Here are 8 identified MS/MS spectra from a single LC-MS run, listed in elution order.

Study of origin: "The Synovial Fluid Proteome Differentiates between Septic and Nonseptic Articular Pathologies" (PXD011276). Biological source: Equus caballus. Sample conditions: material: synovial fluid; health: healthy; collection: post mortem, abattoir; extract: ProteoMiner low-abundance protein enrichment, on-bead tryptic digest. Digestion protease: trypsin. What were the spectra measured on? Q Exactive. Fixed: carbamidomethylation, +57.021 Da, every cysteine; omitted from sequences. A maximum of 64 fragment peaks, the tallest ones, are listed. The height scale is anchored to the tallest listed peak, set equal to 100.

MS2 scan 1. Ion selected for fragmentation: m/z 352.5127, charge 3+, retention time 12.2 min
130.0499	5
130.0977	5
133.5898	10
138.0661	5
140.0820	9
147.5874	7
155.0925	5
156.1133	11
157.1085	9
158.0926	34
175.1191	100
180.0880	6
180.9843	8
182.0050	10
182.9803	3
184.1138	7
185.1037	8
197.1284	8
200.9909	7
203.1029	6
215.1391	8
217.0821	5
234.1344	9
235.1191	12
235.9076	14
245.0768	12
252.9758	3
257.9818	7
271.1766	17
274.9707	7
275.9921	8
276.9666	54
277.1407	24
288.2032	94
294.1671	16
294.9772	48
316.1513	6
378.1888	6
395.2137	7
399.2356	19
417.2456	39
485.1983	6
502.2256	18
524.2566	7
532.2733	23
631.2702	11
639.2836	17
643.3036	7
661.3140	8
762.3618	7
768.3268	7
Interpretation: HRTEDEIR
Certainty: 0.99
Explained peaks:
ion	m/z
b2++	147.5874
y1-H2O	157.1085
y1-NH3	158.0926
y1	175.1191
internal ED-CO	217.0821
internal ED	245.0768
y2-NH3	271.1766
b2-NH3	277.1407
y2	288.2032
b2	294.1671
b3-NH3	378.1888
b3	395.2137
y3-H2O	399.2356
y3	417.2456
internal RTED	502.2256
b4	524.2566
y4	532.2733
b5	639.2836
y5-H2O	643.3036
y5	661.3140
y6	762.3618
b6	768.3268

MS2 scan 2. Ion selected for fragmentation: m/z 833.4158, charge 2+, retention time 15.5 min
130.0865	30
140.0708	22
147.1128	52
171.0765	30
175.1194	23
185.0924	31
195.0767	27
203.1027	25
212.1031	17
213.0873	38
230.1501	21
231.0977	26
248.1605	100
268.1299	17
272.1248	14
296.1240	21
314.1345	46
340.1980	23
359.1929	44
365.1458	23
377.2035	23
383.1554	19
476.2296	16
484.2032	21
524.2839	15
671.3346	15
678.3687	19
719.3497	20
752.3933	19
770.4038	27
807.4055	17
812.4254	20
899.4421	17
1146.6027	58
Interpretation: ETTSTPNKETTVETK
Certainty: 0.99
Explained peaks:
ion	m/z
y1-NH3	130.0865
y1	147.1128
a2	203.1027
internal PN	212.1031
b2-H2O	213.0873
y2-H2O	230.1501
b2	231.0977
y2	248.1605
b3-H2O	314.1345
internal PNK	340.1980
y3-H2O	359.1929
y3	377.2035
internal PNKETT	671.3346
y6	678.3687
y7	807.4055
y10	1146.6027

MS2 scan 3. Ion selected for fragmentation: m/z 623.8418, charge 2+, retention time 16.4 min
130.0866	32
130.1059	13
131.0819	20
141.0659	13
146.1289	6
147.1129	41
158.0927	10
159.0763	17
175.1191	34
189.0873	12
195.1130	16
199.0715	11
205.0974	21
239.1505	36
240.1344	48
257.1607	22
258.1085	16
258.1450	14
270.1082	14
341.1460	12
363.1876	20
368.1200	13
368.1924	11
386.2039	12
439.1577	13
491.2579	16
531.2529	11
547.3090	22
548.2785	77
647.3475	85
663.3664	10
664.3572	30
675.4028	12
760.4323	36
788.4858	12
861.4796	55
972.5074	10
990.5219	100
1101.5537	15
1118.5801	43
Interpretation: KQETIVGGGTTR
Certainty: 0.99
Explained peaks:
ion	m/z
internal GT-CO	131.0819
internal GT-H2O	141.0659
y1-NH3	158.0927
internal GT	159.0763
y1	175.1191
b2-H2O	239.1505
b2-NH3	240.1344
b2	257.1607
internal QE	258.1085
b3-H2O	368.1924
b3	386.2039
y5	491.2579
y6-NH3	531.2529
y6	548.2785
y7	647.3475
y8	760.4323
y9	861.4796
y10-H2O	972.5074
y10	990.5219
y11-NH3	1101.5537
y11	1118.5801

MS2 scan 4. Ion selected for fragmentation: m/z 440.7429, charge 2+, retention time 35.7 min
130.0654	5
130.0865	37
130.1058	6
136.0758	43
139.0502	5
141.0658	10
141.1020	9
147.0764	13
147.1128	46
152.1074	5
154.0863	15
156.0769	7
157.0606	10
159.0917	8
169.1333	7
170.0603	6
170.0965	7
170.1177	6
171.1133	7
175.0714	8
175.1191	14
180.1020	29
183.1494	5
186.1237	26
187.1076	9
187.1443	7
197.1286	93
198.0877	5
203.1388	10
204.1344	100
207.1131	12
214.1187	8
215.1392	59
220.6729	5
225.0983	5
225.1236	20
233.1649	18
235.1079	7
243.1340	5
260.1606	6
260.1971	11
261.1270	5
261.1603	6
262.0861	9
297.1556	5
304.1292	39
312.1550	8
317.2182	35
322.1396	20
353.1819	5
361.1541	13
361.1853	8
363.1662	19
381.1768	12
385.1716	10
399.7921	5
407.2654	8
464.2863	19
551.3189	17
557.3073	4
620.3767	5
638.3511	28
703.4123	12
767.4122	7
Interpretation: ELSSFIGK
Certainty: 0.99
Explained peaks:
ion	m/z
y1-NH3	130.0865
y1	147.1128
y2-H2O	186.1237
y2-NH3	187.1076
y2	204.1344
a2	215.1392
b2-H2O	225.1236
b2	243.1340
internal SSF-H2O	304.1292
b3-H2O	312.1550
y3	317.2182
internal SSF	322.1396
y4	464.2863
y5	551.3189
y6	638.3511

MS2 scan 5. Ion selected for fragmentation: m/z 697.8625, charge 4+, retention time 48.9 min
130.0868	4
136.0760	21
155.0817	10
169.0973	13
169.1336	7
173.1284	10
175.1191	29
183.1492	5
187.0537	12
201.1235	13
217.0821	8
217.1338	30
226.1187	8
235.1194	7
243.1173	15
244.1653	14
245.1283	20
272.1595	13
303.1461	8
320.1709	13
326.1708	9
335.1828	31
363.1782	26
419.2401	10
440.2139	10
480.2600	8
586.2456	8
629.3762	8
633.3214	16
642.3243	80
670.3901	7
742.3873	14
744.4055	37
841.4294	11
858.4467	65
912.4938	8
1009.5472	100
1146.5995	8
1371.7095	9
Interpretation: YRVPLDNPFVSEPGAHPAVYAYGIR
Certainty: 0.90
Explained peaks:
ion	m/z
imm Y	136.0760
internal PG	155.0817
internal PA	169.0973
y1	175.1191
internal SE	217.0821
internal PF-CO	217.1338
internal PGA	226.1187
internal HP	235.1194
internal PF	245.1283
b2-NH3	303.1461
b2	320.1709
internal PLD	326.1708
internal PGAH	363.1782
b3	419.2401
internal PLDN	440.2139
b5	629.3762
y6	742.3873
b6	744.4055
b7	858.4467
y8	912.4938
y9	1009.5472
y10	1146.5995
y13	1371.7095

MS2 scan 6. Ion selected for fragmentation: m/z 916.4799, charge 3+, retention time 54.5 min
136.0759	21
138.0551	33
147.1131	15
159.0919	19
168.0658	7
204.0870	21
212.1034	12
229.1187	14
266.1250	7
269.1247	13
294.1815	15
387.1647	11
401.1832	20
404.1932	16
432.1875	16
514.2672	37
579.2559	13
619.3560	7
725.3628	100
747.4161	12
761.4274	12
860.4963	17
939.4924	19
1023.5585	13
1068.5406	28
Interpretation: VPTAIHQLYLDSNNIETIPNGYFK
Certainty: 0.90
Explained peaks:
ion	m/z
imm Y	136.0759
y1	147.1131
internal PN	212.1034
internal LD	229.1187
internal HQ	266.1250
internal PNG	269.1247
y2	294.1815
internal PNGY	432.1875
y4	514.2672
internal PNGYF	579.2559
b6	619.3560
y6	725.3628
b7	747.4161
b8	860.4963
y8	939.4924
b9	1023.5585
y9	1068.5406

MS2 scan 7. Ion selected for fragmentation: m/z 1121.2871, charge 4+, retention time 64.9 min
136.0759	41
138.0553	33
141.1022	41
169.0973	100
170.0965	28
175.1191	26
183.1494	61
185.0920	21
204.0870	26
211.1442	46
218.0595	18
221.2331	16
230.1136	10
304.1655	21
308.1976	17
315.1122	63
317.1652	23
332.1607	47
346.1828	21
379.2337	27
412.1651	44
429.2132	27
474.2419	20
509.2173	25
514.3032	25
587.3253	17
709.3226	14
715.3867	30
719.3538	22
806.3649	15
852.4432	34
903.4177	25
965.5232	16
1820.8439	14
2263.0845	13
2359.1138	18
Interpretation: CGPPPPIDNGDITTFPLPAYPPGSTVEYQCQFLHQLQGNR
Certainty: 0.90
Explained peaks:
ion	m/z
imm Y	136.0759
y1	175.1191
b2	218.0595
internal PPI	308.1976
b3	315.1122
internal PAY	332.1607
y3	346.1828
internal PLPA	379.2337
b4	412.1651
internal PAYP	429.2132
y4	474.2419
b5	509.2173
y5	587.3253
y6	715.3867
b7	719.3538
y7	852.4432
y8	965.5232
y14	1820.8439
y20	2359.1138

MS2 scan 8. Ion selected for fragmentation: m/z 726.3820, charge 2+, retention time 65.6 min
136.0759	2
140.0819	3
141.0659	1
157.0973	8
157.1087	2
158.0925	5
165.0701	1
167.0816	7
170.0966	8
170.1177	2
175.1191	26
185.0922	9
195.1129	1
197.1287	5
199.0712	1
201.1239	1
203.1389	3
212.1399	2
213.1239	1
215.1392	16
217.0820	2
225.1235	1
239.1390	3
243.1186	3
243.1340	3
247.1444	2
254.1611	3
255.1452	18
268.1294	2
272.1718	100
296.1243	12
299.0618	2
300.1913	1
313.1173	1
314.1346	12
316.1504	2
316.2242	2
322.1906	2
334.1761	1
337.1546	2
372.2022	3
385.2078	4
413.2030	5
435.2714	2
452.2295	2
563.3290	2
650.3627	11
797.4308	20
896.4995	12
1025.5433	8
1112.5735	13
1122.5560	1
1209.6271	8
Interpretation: ELPSEVFSQLFR
Certainty: 0.99
Explained peaks:
ion	m/z
y1-H2O	157.1087
y1-NH3	158.0925
y1	175.1191
a2	215.1392
b2-H2O	225.1235
b2	243.1340
internal PSE-H2O	296.1243
internal PSE	314.1346
internal SEV	316.1504
y2	322.1906
internal VFS	334.1761
internal PSEV	413.2030
y3	435.2714
y4	563.3290
y5	650.3627
y6	797.4308
y7	896.4995
y8	1025.5433
y9	1112.5735
y10	1209.6271